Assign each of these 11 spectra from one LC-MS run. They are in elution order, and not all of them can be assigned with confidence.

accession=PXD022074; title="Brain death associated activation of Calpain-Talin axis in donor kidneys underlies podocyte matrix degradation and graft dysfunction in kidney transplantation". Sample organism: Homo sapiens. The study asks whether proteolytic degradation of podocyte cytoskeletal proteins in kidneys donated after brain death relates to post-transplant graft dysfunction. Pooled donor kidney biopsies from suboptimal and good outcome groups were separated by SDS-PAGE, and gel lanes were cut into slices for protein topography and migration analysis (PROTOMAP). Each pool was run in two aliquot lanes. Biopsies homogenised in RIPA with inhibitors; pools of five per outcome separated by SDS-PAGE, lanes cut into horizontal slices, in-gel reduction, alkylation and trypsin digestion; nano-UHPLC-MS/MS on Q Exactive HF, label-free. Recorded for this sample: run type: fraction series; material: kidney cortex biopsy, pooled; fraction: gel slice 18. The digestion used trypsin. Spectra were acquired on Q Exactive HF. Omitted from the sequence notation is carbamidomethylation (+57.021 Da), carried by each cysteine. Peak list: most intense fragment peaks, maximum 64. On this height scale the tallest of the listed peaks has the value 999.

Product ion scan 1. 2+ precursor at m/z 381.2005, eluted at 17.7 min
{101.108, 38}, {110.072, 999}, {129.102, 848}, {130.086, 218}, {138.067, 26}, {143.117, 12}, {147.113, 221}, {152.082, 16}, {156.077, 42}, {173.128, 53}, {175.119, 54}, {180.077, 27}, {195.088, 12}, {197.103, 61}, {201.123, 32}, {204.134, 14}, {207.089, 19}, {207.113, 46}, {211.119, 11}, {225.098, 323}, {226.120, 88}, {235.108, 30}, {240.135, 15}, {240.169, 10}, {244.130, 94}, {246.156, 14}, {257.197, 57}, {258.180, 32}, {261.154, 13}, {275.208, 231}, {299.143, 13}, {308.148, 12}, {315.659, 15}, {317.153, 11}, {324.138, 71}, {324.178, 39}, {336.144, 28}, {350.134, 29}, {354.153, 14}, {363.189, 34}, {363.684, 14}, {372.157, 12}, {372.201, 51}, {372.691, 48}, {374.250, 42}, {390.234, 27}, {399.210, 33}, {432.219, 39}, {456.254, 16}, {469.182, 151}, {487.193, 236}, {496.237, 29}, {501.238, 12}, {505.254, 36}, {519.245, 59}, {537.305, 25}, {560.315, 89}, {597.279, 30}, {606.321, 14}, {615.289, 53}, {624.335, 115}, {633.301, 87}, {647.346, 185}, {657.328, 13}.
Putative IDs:
1) HVYTGGK (50%)
Measured neutral mass: 760.386 Da
Peaks accounted for:
{101.108, 38} "immonium K", {110.072, 999} "immonium H", {129.102, 848} "y1-H2O+", {130.086, 218} "y1-NH3+", {138.067, 26} "?", {143.117, 12} "?", {147.113, 221} "y1+", {152.082, 16} "?", {156.077, 42} "?", {173.128, 53} "?", {175.119, 54} "?", {180.077, 27} "?", {195.088, 12} "?", {197.103, 61} "?", {201.123, 32} "?", {204.134, 14} "y2+", {207.089, 19} "?", {207.113, 46} "?", {211.119, 11} "?", {225.098, 323} "?", {226.120, 88} "?", {235.108, 30} "?", {240.135, 15} "?", {240.169, 10} "?", {244.130, 94} "y3-NH3+", {246.156, 14} "?", {257.197, 57} "?", {258.180, 32} "?", {261.154, 13} "y3+", {275.208, 231} "?", {299.143, 13} "b6-H2O++", {308.148, 12} "b6++", {315.659, 15} "?", {317.153, 11} "?", {324.138, 71} "?", {324.178, 39} "?", {336.144, 28} "?", {350.134, 29} "?", {354.153, 14} "?", {363.189, 34} "?", {363.684, 14} "?", {372.157, 12} "?", {372.201, 51} "p-H2O++", {372.691, 48} "p-NH3++", {374.250, 42} "?", {390.234, 27} "?", {399.210, 33} "?", {432.219, 39} "?", {456.254, 16} "?", {469.182, 151} "?", {487.193, 236} "?", {496.237, 29} "?", {501.238, 12} "?", {505.254, 36} "?", {519.245, 59} "?", {537.305, 25} "?", {560.315, 89} "?", {597.279, 30} "b6-H2O+", {606.321, 14} "y6-H2O+", {615.289, 53} "b6+", {624.335, 115} "y6+", {633.301, 87} "?", {647.346, 185} "?", {657.328, 13} "?".

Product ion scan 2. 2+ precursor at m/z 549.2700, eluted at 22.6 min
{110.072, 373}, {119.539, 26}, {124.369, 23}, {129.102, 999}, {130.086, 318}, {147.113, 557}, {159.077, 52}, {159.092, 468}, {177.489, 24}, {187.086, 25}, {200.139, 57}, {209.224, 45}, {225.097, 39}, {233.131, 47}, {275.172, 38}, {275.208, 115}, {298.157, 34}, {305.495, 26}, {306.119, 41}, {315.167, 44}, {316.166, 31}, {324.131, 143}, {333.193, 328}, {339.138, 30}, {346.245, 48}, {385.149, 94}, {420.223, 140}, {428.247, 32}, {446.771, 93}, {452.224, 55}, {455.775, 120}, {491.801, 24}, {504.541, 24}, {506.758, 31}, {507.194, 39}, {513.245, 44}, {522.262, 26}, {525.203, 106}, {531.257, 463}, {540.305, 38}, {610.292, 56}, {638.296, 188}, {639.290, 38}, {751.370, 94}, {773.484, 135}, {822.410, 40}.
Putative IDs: unassigned
Measured neutral mass: 1096.525 Da
Several fragments fit a peptide of similar m/z: DAHSNLLAKK (2+), giving y1+ 147.11, y2+ 275.21, b3+ 324.13, y3+ 346.25, b5+ 525.20, b7+ 751.37, y7+ 773.48, b8+ 822.41

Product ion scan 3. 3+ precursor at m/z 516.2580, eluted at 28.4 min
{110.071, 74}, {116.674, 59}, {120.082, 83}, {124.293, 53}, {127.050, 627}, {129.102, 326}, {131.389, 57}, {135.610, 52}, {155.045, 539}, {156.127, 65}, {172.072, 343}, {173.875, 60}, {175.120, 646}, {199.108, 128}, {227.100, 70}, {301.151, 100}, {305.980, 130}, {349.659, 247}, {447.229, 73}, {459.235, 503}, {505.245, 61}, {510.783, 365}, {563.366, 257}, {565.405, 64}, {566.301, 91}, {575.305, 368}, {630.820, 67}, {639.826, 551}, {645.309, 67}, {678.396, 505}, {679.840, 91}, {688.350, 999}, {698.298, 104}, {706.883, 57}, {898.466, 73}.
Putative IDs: unassigned
Measured neutral mass: 1545.752 Da

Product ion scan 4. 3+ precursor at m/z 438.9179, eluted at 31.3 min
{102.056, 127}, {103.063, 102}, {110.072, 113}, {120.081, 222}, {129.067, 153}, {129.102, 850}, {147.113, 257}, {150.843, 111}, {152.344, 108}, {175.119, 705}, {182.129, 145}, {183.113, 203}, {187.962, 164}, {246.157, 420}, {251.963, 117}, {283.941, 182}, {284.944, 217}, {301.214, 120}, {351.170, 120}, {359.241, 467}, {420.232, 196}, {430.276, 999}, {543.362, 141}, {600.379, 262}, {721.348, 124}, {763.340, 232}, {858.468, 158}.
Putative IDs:
1) QVTKEEGLALAR (99%)
Error: +1.2 ppm | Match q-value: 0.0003 | Protein's organism: Homo sapiens | Measured neutral mass: 1313.732 Da | Stretches of unproven order: Q1-K4
Peaks accounted for:
{102.056, 127} "immonium E", {103.063, 102} "?", {110.072, 113} "?", {120.081, 222} "?", {129.067, 153} "?", {129.102, 850} "?", {147.113, 257} "?", {150.843, 111} "?", {152.344, 108} "?", {175.119, 705} "y1+", {182.129, 145} "?", {183.113, 203} "?", {187.962, 164} "?", {246.157, 420} "y2+", {251.963, 117} "?", {283.941, 182} "?", {284.944, 217} "?", {301.214, 120} "?", {351.170, 120} "?", {359.241, 467} "y3+", {420.232, 196} "?", {430.276, 999} "y4+", {543.362, 141} "y5+", {600.379, 262} "y6+", {721.348, 124} "?", {763.340, 232} "?", {858.468, 158} "y8+".

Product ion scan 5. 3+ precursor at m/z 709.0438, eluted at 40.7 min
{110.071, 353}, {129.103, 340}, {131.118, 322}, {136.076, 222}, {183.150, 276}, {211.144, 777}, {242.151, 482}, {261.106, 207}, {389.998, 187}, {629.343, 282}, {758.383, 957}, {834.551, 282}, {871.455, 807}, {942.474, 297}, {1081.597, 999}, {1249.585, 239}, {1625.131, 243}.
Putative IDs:
1) LQAYHTQTTPLIEYYRK (90%)
Error: +4.3 ppm | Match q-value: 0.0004 | Protein's organism: Homo sapiens | Measured neutral mass: 2124.110 Da | Stretches of unproven order: L1-Q2, A3-T9, P10-L11, Y14-K17
Peaks accounted for:
{110.071, 353} "immonium H", {129.103, 340} "y1-H2O+", {131.118, 322} "?", {136.076, 222} "immonium Y", {183.150, 276} "int PL-CO", {211.144, 777} "int PL", {242.151, 482} "b2+", {261.106, 207} "?", {389.998, 187} "?", {629.343, 282} "y4+", {758.383, 957} "y5+", {834.551, 282} "?", {871.455, 807} "y6+", {942.474, 297} "y15++", {1081.597, 999} "y8+", {1249.585, 239} "?", {1625.131, 243} "?".

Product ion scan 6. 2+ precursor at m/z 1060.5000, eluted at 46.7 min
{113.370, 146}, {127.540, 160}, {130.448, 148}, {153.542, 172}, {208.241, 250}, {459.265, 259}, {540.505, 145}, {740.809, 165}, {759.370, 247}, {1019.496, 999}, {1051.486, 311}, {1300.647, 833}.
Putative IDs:
1) QPLSSM[Oxidation]CPTIMVGQDGQVR (60%)
Measured neutral mass: 2118.985 Da
Peaks accounted for:
{113.370, 146} "?", {127.540, 160} "?", {130.448, 148} "?", {153.542, 172} "?", {208.241, 250} "?", {459.265, 259} "y4+", {540.505, 145} "?", {740.809, 165} "?", {759.370, 247} "y7+", {1019.496, 999} "?", {1051.486, 311} "p-H2O++", {1300.647, 833} "y12+".

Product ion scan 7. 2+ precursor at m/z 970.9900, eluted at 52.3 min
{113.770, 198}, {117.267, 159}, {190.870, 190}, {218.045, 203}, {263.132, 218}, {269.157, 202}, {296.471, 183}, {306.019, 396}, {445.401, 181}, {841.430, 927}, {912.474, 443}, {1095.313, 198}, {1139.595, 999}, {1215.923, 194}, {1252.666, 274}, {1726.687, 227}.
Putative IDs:
1) LEDTTELGGLAPNCPVVR (60%)
Measured neutral mass: 1939.965 Da
Peaks accounted for:
{113.770, 198} "?", {117.267, 159} "?", {190.870, 190} "?", {218.045, 203} "?", {263.132, 218} "?", {269.157, 202} "?", {296.471, 183} "?", {306.019, 396} "?", {445.401, 181} "?", {841.430, 927} "y7+", {912.474, 443} "y8+", {1095.313, 198} "?", {1139.595, 999} "y11+", {1215.923, 194} "?", {1252.666, 274} "y12+", {1726.687, 227} "?".

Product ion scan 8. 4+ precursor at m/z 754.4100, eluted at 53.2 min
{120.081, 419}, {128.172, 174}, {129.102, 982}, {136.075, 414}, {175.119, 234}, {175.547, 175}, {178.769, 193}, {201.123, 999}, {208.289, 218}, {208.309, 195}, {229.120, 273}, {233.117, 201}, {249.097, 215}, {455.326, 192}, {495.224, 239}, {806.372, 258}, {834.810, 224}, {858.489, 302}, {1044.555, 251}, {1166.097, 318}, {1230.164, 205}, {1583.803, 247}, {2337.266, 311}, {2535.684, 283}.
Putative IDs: none found
Measured neutral mass: 3013.611 Da

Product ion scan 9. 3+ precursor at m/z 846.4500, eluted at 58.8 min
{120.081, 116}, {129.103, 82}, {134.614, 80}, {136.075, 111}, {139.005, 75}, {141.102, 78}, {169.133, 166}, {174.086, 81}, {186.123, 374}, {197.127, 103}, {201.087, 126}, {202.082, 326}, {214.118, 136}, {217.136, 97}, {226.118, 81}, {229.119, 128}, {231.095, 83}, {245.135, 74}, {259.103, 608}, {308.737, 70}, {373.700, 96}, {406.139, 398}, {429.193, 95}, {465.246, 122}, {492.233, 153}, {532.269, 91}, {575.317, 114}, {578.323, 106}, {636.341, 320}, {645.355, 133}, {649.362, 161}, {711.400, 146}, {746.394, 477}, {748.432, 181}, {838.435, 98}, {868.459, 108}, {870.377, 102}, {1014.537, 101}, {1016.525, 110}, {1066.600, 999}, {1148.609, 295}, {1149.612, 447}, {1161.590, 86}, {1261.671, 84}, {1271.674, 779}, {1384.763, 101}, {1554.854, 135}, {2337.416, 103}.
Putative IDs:
1) NSGM[Oxidation]PPGAAAIAVLPVTLDTPMNRK (90%)
Error: +5.5 ppm | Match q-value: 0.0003 | Protein's organism: Homo sapiens | Measured neutral mass: 2536.328 Da | Stretches of unproven order: N1-S2, P5-A10, A12-V13, P15-D19, P21-K25
Peaks accounted for:
{120.081, 116} "?", {129.103, 82} "y1-H2O+", {134.614, 80} "?", {136.075, 111} "?", {139.005, 75} "?", {141.102, 78} "?", {169.133, 166} "int PV-CO", {174.086, 81} "a2+", {186.123, 374} "?", {197.127, 103} "int PV", {201.087, 126} "?", {202.082, 326} "b2+", {214.118, 136} "int AAA", {217.136, 97} "?", {226.118, 81} "int PGA", {229.119, 128} "int LD", {231.095, 83} "?", {245.135, 74} "?", {259.103, 608} "b3+", {308.737, 70} "?", {373.700, 96} "y6++", {406.139, 398} "b4+", {429.193, 95} "?", {465.246, 122} "int PPGAAA", {492.233, 153} "?", {532.269, 91} "?", {575.317, 114} "?", {578.323, 106} "?", {636.341, 320} "y11++", {645.355, 133} "y5+", {649.362, 161} "?", {711.400, 146} "?", {746.394, 477} "y6+", {748.432, 181} "?", {838.435, 98} "?", {868.459, 108} "?", {870.377, 102} "b10+", {1014.537, 101} "?", {1016.525, 110} "?", {1066.600, 999} "y21++", {1148.609, 295} "?", {1149.612, 447} "?", {1161.590, 86} "?", {1261.671, 84} "?", {1271.674, 779} "y11+", {1384.763, 101} "y12+", {1554.854, 135} "y14+", {2337.416, 103} "?".

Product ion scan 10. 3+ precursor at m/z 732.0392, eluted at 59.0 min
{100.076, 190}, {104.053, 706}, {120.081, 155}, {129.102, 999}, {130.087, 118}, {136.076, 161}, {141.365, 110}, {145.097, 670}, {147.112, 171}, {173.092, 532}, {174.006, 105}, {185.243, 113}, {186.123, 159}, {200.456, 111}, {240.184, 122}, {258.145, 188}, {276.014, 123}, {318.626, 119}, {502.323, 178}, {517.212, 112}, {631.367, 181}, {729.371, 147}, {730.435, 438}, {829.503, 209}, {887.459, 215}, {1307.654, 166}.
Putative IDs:
1) ATMDAGKLVSDEM[Oxidation]VVELIEK (90%)
Error: +2.2 ppm | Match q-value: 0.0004 | Protein's organism: Homo sapiens | Measured neutral mass: 2193.096 Da | Stretches of unproven order: A1-T2, M3-V9, S10-M13, L17-E19
Peaks accounted for:
{100.076, 190} "?", {104.053, 706} "immonium M", {120.081, 155} "?", {129.102, 999} "y1-H2O+", {130.087, 118} "y1-NH3+", {136.076, 161} "?", {141.365, 110} "?", {145.097, 670} "a2+", {147.112, 171} "y1+", {173.092, 532} "b2+", {174.006, 105} "?", {185.243, 113} "?", {186.123, 159} "int GK", {200.456, 111} "?", {240.184, 122} "?", {258.145, 188} "y2-H2O+", {276.014, 123} "?", {318.626, 119} "?", {502.323, 178} "y4+", {517.212, 112} "?", {631.367, 181} "y5+", {729.371, 147} "?", {730.435, 438} "y6+", {829.503, 209} "y7+", {887.459, 215} "b9+", {1307.654, 166} "?".

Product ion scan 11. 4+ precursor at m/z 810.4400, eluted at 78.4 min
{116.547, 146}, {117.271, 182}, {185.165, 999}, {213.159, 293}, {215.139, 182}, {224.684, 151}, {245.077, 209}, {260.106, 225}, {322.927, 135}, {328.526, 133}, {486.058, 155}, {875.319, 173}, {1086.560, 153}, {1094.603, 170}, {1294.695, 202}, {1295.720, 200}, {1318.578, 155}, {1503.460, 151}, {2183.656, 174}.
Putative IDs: no peptide assigned
Measured neutral mass: 3237.731 Da